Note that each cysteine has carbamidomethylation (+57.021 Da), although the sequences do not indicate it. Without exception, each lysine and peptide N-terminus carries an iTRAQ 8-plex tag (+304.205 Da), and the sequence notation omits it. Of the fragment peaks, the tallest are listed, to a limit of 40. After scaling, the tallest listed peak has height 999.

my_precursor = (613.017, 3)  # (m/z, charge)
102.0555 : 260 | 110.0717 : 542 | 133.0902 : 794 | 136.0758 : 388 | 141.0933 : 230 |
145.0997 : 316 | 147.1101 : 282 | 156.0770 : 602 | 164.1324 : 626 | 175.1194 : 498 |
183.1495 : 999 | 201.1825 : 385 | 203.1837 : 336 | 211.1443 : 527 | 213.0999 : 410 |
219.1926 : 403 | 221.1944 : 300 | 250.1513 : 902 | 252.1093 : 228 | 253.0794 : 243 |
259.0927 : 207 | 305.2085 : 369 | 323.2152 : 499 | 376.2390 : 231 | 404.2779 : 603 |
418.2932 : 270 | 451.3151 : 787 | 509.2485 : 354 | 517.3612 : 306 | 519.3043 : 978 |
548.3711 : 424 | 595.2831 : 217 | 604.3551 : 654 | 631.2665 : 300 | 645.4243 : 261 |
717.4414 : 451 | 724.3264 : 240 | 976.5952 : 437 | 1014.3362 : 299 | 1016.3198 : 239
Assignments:
451.3151,y1 +K
548.3711,y2 +P
645.4243,y3 +P
323.2152,y3²⁺
404.2779,b1 +V
517.3612,b2 +I
102.0555,immonium E
Assignment: VIATMEENPPK [firm, 98%]
Mods: only the fixed ones
Share of listed intensity explained: 18%
Organism: Penaeus vannamei
Precursor neutral mass: 1836.029 Da

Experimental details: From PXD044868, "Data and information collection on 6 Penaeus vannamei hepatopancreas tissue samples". The sample was prepared from Penaeus vannamei. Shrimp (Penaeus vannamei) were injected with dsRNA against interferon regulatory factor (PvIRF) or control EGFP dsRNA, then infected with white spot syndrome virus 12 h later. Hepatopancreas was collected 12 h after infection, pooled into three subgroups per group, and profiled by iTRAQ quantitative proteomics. Conditions of this sample: material: hepatopancreas; treatment: white spot syndrome virus infection; time: 12 h post infection. Protein cleavage by trypsin. Source instrument: Q Exactive HF.